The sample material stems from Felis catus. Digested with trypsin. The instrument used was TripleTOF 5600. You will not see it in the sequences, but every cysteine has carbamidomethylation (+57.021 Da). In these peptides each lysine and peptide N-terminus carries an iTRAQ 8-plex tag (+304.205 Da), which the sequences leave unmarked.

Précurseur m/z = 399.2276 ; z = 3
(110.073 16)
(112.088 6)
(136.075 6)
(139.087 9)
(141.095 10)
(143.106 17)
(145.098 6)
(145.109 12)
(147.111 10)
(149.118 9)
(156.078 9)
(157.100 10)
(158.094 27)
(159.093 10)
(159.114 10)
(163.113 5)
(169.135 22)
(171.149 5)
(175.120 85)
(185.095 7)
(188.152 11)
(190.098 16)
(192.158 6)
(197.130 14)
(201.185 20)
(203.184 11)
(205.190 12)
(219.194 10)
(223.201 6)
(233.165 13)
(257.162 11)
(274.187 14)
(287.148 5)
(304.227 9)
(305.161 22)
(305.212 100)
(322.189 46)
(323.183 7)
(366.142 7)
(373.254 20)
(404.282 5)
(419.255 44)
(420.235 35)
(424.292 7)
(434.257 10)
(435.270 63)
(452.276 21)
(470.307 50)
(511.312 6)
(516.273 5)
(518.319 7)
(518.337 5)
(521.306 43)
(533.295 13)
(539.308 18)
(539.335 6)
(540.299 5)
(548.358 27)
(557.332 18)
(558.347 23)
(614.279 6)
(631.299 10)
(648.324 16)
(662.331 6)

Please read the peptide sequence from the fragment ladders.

The precursor at m/z 399.2276, charge 3+, has a neutral mass of 1194.661 Da.

y series (read from the C-terminus; start 19.018, water plus a proton):
y1 175.120: +156.102 = R
y2 322.189: +147.069 = F
y3 435.270: +113.081 = L/I
y4 548.358: +113.088 = L/I
Remainder from the last y ion to MH+: 647.31 = residues left unassigned

b series from the N-terminal end, starting value H+ (1.007):
b1 419.255: +418.248 = N with the terminal +304.21
b2 533.295: +114.040 = N
b3 648.324: +115.029 = D

Peptide matched to the spectrum: NNDLLFR, computed mass 1194.666 Da. Telling L from I takes more than these masses.

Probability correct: 99%
Peaks accounted for:
- 175.12: y1
- 322.19: y2
- 435.27: y3
- 548.36: y4
- 419.26: b1
- 533.30: b2
- 648.32: b3
- 158.09: y1-NH3
- 305.16: y2-NH3
- 516.27: b2-NH3
- 631.30: b3-NH3
- 112.09: imm. R-NH3
- 305.21: whole tag